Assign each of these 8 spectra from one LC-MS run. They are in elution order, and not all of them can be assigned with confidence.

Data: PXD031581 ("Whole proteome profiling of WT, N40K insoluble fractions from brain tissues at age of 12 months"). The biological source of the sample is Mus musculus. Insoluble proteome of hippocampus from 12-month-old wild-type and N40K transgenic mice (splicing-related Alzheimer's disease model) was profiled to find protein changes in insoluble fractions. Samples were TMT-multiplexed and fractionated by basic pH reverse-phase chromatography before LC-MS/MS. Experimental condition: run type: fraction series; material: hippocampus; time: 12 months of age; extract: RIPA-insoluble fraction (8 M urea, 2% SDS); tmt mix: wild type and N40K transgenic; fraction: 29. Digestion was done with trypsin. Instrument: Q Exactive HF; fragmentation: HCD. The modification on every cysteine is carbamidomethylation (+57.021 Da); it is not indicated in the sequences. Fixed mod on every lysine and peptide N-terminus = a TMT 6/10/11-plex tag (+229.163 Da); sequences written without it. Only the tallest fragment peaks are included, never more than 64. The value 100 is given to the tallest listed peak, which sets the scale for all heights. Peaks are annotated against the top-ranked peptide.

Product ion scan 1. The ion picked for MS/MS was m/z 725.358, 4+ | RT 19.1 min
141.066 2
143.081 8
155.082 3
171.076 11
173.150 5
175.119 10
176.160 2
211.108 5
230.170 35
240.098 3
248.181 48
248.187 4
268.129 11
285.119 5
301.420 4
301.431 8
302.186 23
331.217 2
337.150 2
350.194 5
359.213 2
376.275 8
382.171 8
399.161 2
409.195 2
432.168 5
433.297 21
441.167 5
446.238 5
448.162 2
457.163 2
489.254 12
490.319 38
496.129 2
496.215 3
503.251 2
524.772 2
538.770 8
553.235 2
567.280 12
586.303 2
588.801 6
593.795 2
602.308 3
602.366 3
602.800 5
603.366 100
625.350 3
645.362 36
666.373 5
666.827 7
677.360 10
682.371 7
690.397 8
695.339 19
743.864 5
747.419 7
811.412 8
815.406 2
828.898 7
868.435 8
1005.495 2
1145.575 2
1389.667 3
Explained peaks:
| m/z | ion |
|---|---|
| 376.275 | y1 +K |
| 433.297 | y2 +G |
| 490.319 | y3 +G |
| 603.366 | y4 +P(+15.99) |
| 302.186 | y4 2+ |
| 690.397 | y5 +S |
| 747.419 | y6 +G |
| 1145.575 | y10 |
| 586.303 | b4 |
| 811.412 | b6 +PQ |
| 868.435 | b7 +G |
| 1005.495 | b8 +H |
| 503.251 | b8 2+ |
| 538.770 | b9 2+ +A |
| 567.280 | b10 2+ +G |
| 602.800 | b11 2+ +A |
| 666.827 | b12 2+ +Q |
| 1389.667 | b13 +G |
| 695.339 | b13 2+ |
| 743.864 | b14 2+ +P |
| 828.898 | b16 2+ +P(+15.99)G |
| 593.795 | b11-H2O 2+ |
| 143.081 | internal P(+15.99)G-CO |
| 155.082 | internal GP |
| 171.076 | internal P(+15.99)G |
| 211.108 | internal PP(+15.99) |
| 268.129 | internal P(+15.99)GP |
| 285.119 | internal P(+15.99)GN |
| 382.171 | internal PP(+15.99)GN |
| 399.161 | internal P(+15.99)GNN |
| 496.215 | internal PP(+15.99)GNN |
| 553.235 | internal PP(+15.99)GNNG |
| 230.170 | intact tag |
Peptide matches: {"GEP(+15.99)GPQGHAGAQGPP(+15.99)GPP(+15.99)GNNGSP(+15.99)GGK": "likely"}

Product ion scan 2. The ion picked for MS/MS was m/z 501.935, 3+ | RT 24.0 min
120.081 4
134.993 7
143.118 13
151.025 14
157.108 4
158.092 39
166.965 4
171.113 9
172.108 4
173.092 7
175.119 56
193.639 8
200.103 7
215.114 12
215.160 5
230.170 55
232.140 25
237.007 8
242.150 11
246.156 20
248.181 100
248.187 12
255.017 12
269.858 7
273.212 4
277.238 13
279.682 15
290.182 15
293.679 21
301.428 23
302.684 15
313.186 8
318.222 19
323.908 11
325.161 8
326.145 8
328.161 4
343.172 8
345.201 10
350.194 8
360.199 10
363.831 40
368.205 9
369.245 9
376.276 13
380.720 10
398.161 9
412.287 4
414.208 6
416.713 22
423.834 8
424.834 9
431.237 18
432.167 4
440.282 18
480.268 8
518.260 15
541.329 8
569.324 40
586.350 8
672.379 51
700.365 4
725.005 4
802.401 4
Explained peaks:
| m/z | ion |
|---|---|
| 175.119 | y1 +R |
| 232.140 | y2 +G |
| 360.199 | y3 +Q |
| 431.237 | y4 +A |
| 672.379 | y7 +GLA |
| 193.639 | b1 2+ +R |
| 586.350 | b3 +AE |
| 293.679 | b3 2+ |
| 416.713 | b5 2+ +MN(+0.98) |
| 157.108 | y1-H2O |
| 158.092 | y1-NH3 |
| 215.114 | y2-NH3 |
| 343.172 | y3-NH3 |
| 414.208 | y4-NH3 |
| 440.282 | b2-NH3 |
| 569.324 | b3-NH3 |
| 700.365 | b4-NH3 |
| 350.194 | b4-H2O 2+ |
| 242.150 | internal GLA |
| 313.186 | internal GLAA |
| 328.161 | internal AAQG |
| 230.170 | intact tag |
Peptide matches: {"RAEMN(+0.98)GLAAQGR": "near certain"}
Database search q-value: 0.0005
Protein's organism: Mus musculus

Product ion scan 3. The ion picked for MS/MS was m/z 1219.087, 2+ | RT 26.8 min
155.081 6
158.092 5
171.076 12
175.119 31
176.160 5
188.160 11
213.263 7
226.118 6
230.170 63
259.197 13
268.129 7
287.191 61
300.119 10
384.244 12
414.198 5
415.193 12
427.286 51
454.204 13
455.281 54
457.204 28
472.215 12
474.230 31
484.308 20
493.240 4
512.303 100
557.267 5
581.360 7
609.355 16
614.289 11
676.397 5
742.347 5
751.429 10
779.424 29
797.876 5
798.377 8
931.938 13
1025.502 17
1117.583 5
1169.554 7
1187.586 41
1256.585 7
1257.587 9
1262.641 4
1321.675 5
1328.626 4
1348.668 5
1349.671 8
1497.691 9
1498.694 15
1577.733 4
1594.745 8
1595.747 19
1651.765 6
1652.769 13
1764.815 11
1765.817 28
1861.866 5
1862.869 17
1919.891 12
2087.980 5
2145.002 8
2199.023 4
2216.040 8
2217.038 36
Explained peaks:
| m/z | ion |
|---|---|
| 175.119 | y1 +R |
| 474.230 | y4 +P(+15.99)GE |
| 287.191 | b1 +G |
| 384.244 | b2 +P |
| 455.281 | b3 +A |
| 512.303 | b4 +G |
| 609.355 | b5 +P |
| 779.424 | b7 +P(+15.99)G |
| 1117.583 | b11 |
| 1348.668 | b14 +SGS |
| 158.092 | y1-NH3 |
| 457.204 | y4-NH3 |
| 557.267 | y5-CH4SO |
| 614.289 | y6-CH4SO |
| 742.347 | y7-CH4SO |
| 1025.502 | y10-CH4SO |
| 1169.554 | y12-CH4SO |
| 1256.585 | y13-CH4SO |
| 1497.691 | y16-CH4SO |
| 1594.745 | y17-CH4SO |
| 1651.765 | y18-CH4SO |
| 1764.815 | y19-CH4SO |
| 1861.866 | y20-CH4SO |
| 259.197 | a1 |
| 427.286 | a3 |
| 484.308 | a4 |
| 581.360 | a5 |
| 751.429 | a7 |
| 155.081 | internal GP |
| 171.076 | internal P(+15.99)G |
| 226.118 | internal PAG |
| 268.129 | internal GPP(+15.99) |
| 300.119 | internal P(+15.99)GE |
| 493.240 | internal PAGPP(+15.99)G |
| 230.170 | intact tag |
| 1257.587 | y13-CH4SO isotope |
| 1349.671 | b14 isotope |
| 1498.694 | y16-CH4SO isotope |
Peptide matches: {"GPAGPP(+15.99)GPP(+15.99)GASGSP(+15.99)GLQGM(+15.99)P(+15.99)GER": "long shot"}

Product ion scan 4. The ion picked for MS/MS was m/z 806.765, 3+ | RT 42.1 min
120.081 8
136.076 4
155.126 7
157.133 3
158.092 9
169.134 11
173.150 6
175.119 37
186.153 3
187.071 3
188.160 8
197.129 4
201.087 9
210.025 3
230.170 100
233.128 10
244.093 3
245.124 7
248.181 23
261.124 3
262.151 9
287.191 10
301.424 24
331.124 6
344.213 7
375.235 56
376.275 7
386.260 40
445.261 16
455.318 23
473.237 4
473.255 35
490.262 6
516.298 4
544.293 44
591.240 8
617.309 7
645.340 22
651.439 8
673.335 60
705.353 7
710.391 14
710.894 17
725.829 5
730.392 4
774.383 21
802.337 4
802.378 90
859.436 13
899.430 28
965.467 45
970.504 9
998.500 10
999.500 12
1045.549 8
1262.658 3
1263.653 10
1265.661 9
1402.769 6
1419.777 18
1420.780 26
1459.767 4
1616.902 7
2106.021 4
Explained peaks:
| m/z | ion |
|---|---|
| 175.119 | y1 +R |
| 262.151 | y2 +S |
| 375.235 | y3 +L |
| 490.262 | y4 +D |
| 705.353 | y6 +SQ |
| 965.467 | y8 +PY |
| 1419.777 | y10 +PK |
| 710.391 | y10 2+ |
| 287.191 | b1 +G |
| 344.213 | b2 +G |
| 473.255 | b3 +E |
| 544.293 | b4 +A |
| 673.335 | b5 +E |
| 802.378 | b6 +E |
| 899.430 | b7 +P |
| 998.500 | b8 +V |
| 158.092 | y1-NH3 |
| 245.124 | y2-NH3 |
| 473.237 | y4-NH3 |
| 445.261 | a3 |
| 516.298 | a4 |
| 645.340 | a5 |
| 774.383 | a6 |
| 970.504 | a8 |
| 169.134 | internal PV-CO |
| 187.071 | internal GE |
| 197.129 | internal PV |
| 201.087 | internal EA |
| 233.128 | internal PY-CO |
| 244.093 | internal QD |
| 261.124 | internal PY |
| 331.124 | internal SQD |
| 455.318 | internal PK |
| 591.240 | internal PYSQD |
| 651.439 | internal PVPK |
| 136.076 | imm Y |
| 230.170 | intact tag |
| 710.894 | y10 2+ isotope |
| 999.500 | b8 isotope |
| 1420.780 | y10 isotope |
Peptide matches: {"GGEAEEPVPKPYSQDLSR with an M+1 precursor": "near certain"}
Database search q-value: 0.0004
Protein's organism: Mus musculus

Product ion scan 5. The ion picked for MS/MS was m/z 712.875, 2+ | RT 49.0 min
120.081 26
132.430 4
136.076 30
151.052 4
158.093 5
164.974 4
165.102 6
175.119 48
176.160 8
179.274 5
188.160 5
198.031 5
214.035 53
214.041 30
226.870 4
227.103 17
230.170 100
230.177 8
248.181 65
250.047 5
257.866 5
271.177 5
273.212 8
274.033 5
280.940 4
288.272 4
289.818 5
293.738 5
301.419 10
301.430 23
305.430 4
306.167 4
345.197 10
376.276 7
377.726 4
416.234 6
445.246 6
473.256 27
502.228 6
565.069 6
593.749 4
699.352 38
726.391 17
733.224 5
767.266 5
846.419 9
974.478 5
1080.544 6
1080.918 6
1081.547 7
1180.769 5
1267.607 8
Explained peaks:
| m/z | ion |
|---|---|
| 175.119 | y1 +R |
| 726.391 | y5 |
| 1080.544 | y9 |
| 345.197 | b1 +N(+0.98) |
| 416.234 | b2 +A |
| 473.256 | b3 +G |
| 699.352 | b5 +PE |
| 846.419 | b6 +F |
| 974.478 | b7 +Q |
| 158.093 | y1-NH3 |
| 271.177 | y2-NH3 |
| 502.228 | internal PEFQ |
| 120.081 | imm F |
| 136.076 | imm Y |
| 230.170 | intact tag |
| 1081.547 | y9 isotope |
Peptide matches: {"N(+0.98)AGPEFQYIR": "near certain"}
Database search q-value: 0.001
Protein's organism: Mus musculus

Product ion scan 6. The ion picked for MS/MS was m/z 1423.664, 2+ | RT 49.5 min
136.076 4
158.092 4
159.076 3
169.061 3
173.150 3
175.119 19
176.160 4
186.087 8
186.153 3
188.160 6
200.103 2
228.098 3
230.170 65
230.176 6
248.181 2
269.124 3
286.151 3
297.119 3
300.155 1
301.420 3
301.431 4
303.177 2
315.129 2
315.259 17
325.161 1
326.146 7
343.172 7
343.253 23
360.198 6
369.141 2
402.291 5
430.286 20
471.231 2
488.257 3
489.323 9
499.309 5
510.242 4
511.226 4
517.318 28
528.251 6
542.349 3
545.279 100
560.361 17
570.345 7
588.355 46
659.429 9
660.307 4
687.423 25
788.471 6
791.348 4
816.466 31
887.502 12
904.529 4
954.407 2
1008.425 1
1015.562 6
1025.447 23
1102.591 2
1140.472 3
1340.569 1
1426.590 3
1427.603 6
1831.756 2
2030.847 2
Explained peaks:
| m/z | ion |
|---|---|
| 175.119 | y1 +R |
| 303.177 | y2 +Q |
| 360.198 | y3 +G |
| 488.257 | y4 +Q |
| 545.279 | y5 +G |
| 660.307 | y6 +D |
| 791.348 | y7 +M |
| 954.407 | y8 +Y |
| 1025.447 | y9 +A |
| 1140.472 | y10 +D |
| 1426.590 | y13 +SAQ |
| 343.253 | b1 +L |
| 430.286 | b2 +S |
| 517.318 | b3 +S |
| 588.355 | b4 +A |
| 687.423 | b5 +V |
| 816.466 | b6 +E |
| 887.502 | b7 +A |
| 1015.562 | b8 +Q |
| 1102.591 | b9 +S |
| 158.092 | y1-NH3 |
| 286.151 | y2-NH3 |
| 343.172 | y3-NH3 |
| 471.231 | y4-NH3 |
| 528.251 | y5-NH3 |
| 1008.425 | y9-NH3 |
| 499.309 | b3-H2O |
| 570.345 | b4-H2O |
| 315.259 | a1 |
| 402.291 | a2 |
| 489.323 | a3 |
| 560.361 | a4 |
| 659.429 | a5 |
| 788.471 | a6 |
| 159.076 | internal SA |
| 186.087 | internal GQ |
| 200.103 | internal AQ |
| 300.155 | internal AVE |
| 315.129 | internal AQD |
| 136.076 | imm Y |
| 230.170 | intact tag |
| 1427.603 | y13 isotope |
Peptide matches: {"LSSAVEAQSSTESAQDAYMDGQGQR with an M+1 precursor": "likely", "LSSAVEAQSSTESAQ(+0.98)DAYMDGQGQR": "long shot"}

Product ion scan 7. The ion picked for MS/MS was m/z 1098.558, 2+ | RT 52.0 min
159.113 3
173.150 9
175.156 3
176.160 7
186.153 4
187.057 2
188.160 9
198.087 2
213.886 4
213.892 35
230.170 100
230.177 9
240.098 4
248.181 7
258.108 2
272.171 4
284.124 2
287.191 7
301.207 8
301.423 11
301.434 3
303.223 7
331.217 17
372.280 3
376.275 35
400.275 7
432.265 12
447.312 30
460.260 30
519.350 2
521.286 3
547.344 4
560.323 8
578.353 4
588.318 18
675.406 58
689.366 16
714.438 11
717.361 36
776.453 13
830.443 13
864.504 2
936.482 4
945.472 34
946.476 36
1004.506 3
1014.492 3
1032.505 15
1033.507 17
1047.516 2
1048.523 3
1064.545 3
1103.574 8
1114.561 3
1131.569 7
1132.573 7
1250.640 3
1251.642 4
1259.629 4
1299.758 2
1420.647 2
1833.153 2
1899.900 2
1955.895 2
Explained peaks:
| m/z | ion |
|---|---|
| 376.275 | y1 +K |
| 447.312 | y2 +A |
| 578.353 | y3 +M |
| 675.406 | y4 +P |
| 776.453 | y5 +T |
| 936.482 | y6 +C |
| 1064.545 | y7 +Q |
| 1250.640 | y9 +SV |
| 331.217 | b1 +T |
| 460.260 | b2 +E |
| 588.318 | b3 +Q |
| 717.361 | b4 +E |
| 830.443 | b5 +L |
| 945.472 | b6 +D |
| 1032.505 | b7 +S |
| 1131.569 | b8 +V |
| 1259.629 | b9 +Q |
| 1047.516 | y7-NH3 |
| 1014.492 | b7-H2O |
| 303.223 | a1 |
| 432.265 | a2 |
| 560.323 | a3 |
| 689.366 | a4 |
| 1004.506 | a7 |
| 1103.574 | a8 |
| 240.098 | internal EQ-H2O |
| 258.108 | internal EQ |
| 230.170 | intact tag |
| 946.476 | b6 isotope |
| 1033.507 | b7 isotope |
| 1048.523 | y7-NH3 isotope |
| 1132.573 | b8 isotope |
| 1251.642 | y9 isotope |
Peptide matches: {"TEQELDSVQCTPMAK with an M+1 precursor": "near certain"}
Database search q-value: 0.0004
Protein's organism: Mus musculus

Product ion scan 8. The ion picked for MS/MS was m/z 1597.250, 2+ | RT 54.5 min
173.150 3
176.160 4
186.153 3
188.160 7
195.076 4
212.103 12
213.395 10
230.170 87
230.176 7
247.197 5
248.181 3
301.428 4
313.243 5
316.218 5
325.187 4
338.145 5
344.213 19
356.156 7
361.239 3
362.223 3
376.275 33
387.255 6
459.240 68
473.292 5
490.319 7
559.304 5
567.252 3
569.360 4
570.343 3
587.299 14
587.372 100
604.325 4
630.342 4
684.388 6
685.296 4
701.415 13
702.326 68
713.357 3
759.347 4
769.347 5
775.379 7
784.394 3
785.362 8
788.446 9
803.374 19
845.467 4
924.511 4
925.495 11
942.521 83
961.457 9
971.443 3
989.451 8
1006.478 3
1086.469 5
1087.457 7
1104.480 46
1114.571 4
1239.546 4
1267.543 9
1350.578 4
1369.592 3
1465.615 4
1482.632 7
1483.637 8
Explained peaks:
| m/z | ion |
|---|---|
| 376.275 | y1 +K |
| 490.319 | y2 +N |
| 587.372 | y3 +P |
| 701.415 | y4 +N |
| 788.446 | y5 +S |
| 845.467 | y6 +G |
| 942.521 | y7 +P |
| 1114.571 | y9 +GD |
| 344.213 | b1 +N |
| 459.240 | b2 +D |
| 587.299 | b3 +Q |
| 702.326 | b4 +D |
| 803.374 | b5 +T |
| 989.451 | b6 +W |
| 1104.480 | b7 +D |
| 1267.543 | b8 +Y |
| 1482.632 | b10 +TN |
| 473.292 | y2-NH3 |
| 569.360 | y3-H2O |
| 570.343 | y3-NH3 |
| 684.388 | y4-NH3 |
| 924.511 | y7-H2O |
| 925.495 | y7-NH3 |
| 685.296 | b4-NH3 |
| 785.362 | b5-H2O |
| 971.443 | b6-H2O |
| 1086.469 | b7-H2O |
| 1087.457 | b7-NH3 |
| 1350.578 | b9-H2O |
| 1465.615 | b10-NH3 |
| 316.218 | a1 |
| 559.304 | a3 |
| 775.379 | a5 |
| 961.457 | a6 |
| 1239.546 | a8 |
| 212.103 | internal NP |
| 325.187 | internal PNL |
| 356.156 | internal PGSN |
| 567.252 | internal PGSNPN |
| 230.170 | intact tag |
| 1483.637 | b10 isotope |
Peptide matches: {"NDQDTWDYTNPNLSGQGDPGSNPNK with an M+1 precursor": "very likely"}
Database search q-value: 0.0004
Protein's organism: Mus musculus